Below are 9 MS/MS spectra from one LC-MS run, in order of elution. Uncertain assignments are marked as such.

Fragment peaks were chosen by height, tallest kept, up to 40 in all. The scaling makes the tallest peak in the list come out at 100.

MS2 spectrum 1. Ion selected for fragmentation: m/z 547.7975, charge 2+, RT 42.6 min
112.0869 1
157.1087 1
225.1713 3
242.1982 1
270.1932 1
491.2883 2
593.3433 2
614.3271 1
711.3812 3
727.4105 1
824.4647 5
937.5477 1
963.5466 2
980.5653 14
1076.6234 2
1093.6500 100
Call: no reliable match

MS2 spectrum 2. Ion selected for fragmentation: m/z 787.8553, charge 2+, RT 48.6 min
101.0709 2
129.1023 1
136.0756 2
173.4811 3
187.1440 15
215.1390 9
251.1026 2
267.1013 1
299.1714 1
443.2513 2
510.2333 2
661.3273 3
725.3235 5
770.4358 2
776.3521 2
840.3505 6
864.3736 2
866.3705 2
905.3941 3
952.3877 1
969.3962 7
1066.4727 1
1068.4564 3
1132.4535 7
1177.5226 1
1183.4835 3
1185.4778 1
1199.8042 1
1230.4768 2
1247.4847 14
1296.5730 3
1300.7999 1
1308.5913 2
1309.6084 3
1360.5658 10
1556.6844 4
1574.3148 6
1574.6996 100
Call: TLIDYEDSQSRTM(ox) [0.99]
Annotated peaks:
101.0709 2 imm Q
129.1023 1 none
136.0756 2 imm Y
173.4811 3 none
187.1440 15 a2
215.1390 9 b2
251.1026 2 none
267.1013 1 y2
299.1714 1 none
443.2513 2 b4
510.2333 2 y4
661.3273 3 y6-CH4SO
725.3235 5 y6
770.4358 2 none
776.3521 2 y7-CH4SO
840.3505 6 y7
864.3736 2 none
866.3705 2 none
905.3941 3 y8-CH4SO
952.3877 1 none
969.3962 7 y8
1066.4727 1 none
1068.4564 3 y9-CH4SO
1132.4535 7 y9
1177.5226 1 none
1183.4835 3 y10-CH4SO
1185.4778 1 none
1199.8042 1 none
1230.4768 2 none
1247.4847 14 y10
1296.5730 3 y11-CH4SO
1300.7999 1 none
1308.5913 2 b11
1309.6084 3 none
1360.5658 10 y11
1556.6844 4 none
1574.3148 6 none
1574.6996 100 prec

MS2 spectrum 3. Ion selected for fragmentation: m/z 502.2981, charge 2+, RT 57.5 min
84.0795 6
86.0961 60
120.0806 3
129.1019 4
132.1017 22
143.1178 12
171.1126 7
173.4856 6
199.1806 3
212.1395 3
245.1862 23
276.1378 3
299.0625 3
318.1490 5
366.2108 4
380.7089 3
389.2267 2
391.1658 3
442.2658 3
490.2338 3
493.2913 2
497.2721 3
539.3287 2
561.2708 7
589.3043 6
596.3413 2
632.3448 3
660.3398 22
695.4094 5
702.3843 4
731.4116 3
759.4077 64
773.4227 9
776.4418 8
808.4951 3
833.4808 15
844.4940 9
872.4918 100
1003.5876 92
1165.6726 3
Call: AVM(ox)KDVVLI [0.95]
Annotated peaks:
84.0795 6 imm K-NH3
86.0961 60 imm L/I
120.0806 3 none
129.1019 4 none
132.1017 22 y1
143.1178 12 a2
171.1126 7 b2
173.4856 6 none
199.1806 3 none
212.1395 3 none
245.1862 23 y2
276.1378 3 internal M(ox)K
299.0625 3 none
318.1490 5 b3
366.2108 4 none
380.7089 3 none
389.2267 2 none
391.1658 3 internal M(ox)KD
442.2658 3 internal KDVV
490.2338 3 internal VM(ox)KD
493.2913 2 prec-H2O^2+
497.2721 3 b5-CH4SO
539.3287 2 none
561.2708 7 b5
589.3043 6 none
596.3413 2 b6-CH4SO
632.3448 3 a6
660.3398 22 b6
695.4094 5 b7-CH4SO
702.3843 4 none
731.4116 3 a7
759.4077 64 b7
773.4227 9 none
776.4418 8 none
808.4951 3 b8-CH4SO
833.4808 15 y7
844.4940 9 a8
872.4918 100 b8
1003.5876 92 prec
1165.6726 3 none

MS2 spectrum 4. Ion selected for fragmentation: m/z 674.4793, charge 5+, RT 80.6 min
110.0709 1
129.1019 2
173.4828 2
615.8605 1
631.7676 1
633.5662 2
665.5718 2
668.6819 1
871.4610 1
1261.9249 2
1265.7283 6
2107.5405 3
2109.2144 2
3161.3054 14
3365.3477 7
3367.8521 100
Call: no peptide assigned

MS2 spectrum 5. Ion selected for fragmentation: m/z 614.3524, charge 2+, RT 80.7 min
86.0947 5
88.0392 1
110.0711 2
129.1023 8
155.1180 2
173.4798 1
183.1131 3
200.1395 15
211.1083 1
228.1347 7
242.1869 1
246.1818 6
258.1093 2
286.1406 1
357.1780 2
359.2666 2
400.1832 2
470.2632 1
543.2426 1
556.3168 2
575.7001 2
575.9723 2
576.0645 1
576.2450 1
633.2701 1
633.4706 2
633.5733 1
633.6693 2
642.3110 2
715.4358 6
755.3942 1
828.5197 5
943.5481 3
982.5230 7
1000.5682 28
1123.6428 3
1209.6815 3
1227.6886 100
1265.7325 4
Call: NLGDLGAEVIKV [0.99]
Annotated peaks:
86.0947 5 imm L/I
88.0392 1 imm D
110.0711 2 none
129.1023 8 none
155.1180 2 none
173.4798 1 none
183.1131 3 none
200.1395 15 a2
211.1083 1 b2-NH3
228.1347 7 b2
242.1869 1 none
246.1818 6 y2
258.1093 2 internal GAE
286.1406 1 internal LGD
357.1780 2 internal DLGA
359.2666 2 y3
400.1832 2 b4
470.2632 1 none
543.2426 1 none
556.3168 2 none
575.7001 2 none
575.9723 2 none
576.0645 1 none
576.2450 1 none
633.2701 1 none
633.4706 2 none
633.5733 1 none
633.6693 2 none
642.3110 2 none
715.4358 6 y7
755.3942 1 none
828.5197 5 y8
943.5481 3 y9
982.5230 7 b10
1000.5682 28 y10
1123.6428 3 none
1209.6815 3 none
1227.6886 100 prec
1265.7325 4 none

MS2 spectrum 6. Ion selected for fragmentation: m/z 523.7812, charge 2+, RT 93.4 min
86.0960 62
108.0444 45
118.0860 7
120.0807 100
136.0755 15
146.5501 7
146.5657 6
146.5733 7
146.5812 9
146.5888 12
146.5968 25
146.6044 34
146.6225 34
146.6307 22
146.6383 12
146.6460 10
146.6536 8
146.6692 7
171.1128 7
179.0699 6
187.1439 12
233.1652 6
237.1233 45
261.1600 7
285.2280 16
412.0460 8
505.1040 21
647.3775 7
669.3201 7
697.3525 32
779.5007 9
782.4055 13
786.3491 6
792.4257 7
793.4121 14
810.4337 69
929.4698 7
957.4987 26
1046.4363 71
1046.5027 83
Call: GLNDPSIIFA [0.90]
Annotated peaks:
86.0960 62 imm L/I
108.0444 45 none
118.0860 7 none
120.0807 100 imm F
136.0755 15 none
146.5501 7 none
146.5657 6 none
146.5733 7 none
146.5812 9 none
146.5888 12 none
146.5968 25 none
146.6044 34 none
146.6225 34 none
146.6307 22 none
146.6383 12 none
146.6460 10 none
146.6536 8 none
146.6692 7 none
171.1128 7 b2
179.0699 6 none
187.1439 12 none
233.1652 6 internal IF-CO
237.1233 45 y2
261.1600 7 internal IF
285.2280 16 none
412.0460 8 none
505.1040 21 none
647.3775 7 y6
669.3201 7 none
697.3525 32 b7
779.5007 9 none
782.4055 13 none
786.3491 6 none
792.4257 7 b8-H2O
793.4121 14 b8-NH3
810.4337 69 b8
929.4698 7 none
957.4987 26 b9
1046.4363 71 none
1046.5027 83 none

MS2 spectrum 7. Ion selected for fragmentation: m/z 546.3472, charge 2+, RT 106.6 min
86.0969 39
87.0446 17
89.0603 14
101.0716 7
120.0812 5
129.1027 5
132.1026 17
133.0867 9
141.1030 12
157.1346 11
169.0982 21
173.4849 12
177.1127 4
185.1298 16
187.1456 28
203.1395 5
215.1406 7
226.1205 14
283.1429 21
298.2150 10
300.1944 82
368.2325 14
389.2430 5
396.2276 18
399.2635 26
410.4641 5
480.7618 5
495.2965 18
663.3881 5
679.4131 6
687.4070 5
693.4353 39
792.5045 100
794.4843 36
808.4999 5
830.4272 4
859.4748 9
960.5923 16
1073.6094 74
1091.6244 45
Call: LANPGLIIPAI [0.95]
Annotated peaks:
86.0969 39 imm L/I
87.0446 17 none
89.0603 14 none
101.0716 7 none
120.0812 5 none
129.1027 5 none
132.1026 17 y1
133.0867 9 none
141.1030 12 none
157.1346 11 a2
169.0982 21 none
173.4849 12 none
177.1127 4 none
185.1298 16 b2
187.1456 28 none
203.1395 5 y2
215.1406 7 none
226.1205 14 none
283.1429 21 internal ANP
298.2150 10 none
300.1944 82 y3
368.2325 14 a4
389.2430 5 none
396.2276 18 b4
399.2635 26 none
410.4641 5 none
480.7618 5 none
495.2965 18 none
663.3881 5 none
679.4131 6 b7
687.4070 5 none
693.4353 39 none
792.5045 100 b8
794.4843 36 none
808.4999 5 none
830.4272 4 none
859.4748 9 none
960.5923 16 b10
1073.6094 74 none
1091.6244 45 none

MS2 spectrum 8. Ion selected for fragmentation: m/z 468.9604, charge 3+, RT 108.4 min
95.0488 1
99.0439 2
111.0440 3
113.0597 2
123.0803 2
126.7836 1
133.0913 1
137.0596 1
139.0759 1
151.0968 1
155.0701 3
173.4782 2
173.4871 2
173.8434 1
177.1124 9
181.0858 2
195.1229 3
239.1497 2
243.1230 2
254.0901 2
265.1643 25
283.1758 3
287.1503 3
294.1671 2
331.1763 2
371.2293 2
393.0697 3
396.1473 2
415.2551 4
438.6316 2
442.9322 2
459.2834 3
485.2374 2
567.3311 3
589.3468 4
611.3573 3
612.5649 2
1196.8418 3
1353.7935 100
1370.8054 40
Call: unknown

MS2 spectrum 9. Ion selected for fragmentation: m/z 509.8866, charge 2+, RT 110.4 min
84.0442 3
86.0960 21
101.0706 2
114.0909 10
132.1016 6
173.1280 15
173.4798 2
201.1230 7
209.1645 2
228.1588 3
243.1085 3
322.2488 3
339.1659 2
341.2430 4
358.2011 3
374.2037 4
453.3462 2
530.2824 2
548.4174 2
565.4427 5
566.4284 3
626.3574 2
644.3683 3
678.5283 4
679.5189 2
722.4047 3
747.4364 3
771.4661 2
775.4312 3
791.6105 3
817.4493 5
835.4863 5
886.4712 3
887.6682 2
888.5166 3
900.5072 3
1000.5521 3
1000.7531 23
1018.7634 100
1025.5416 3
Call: not identified

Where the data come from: Sample species: Homo sapiens. The sample: run type: fraction series; strain: SK-N-MC expressing HLA-A*02:01; material: cells; health: Ewing sarcoma; treatment: untreated; extract: HLA class I peptides (bb7.2 immunoprecipitation); fraction: 7. The peptides were measured without protease digestion. Analysis was carried out on Orbitrap Fusion.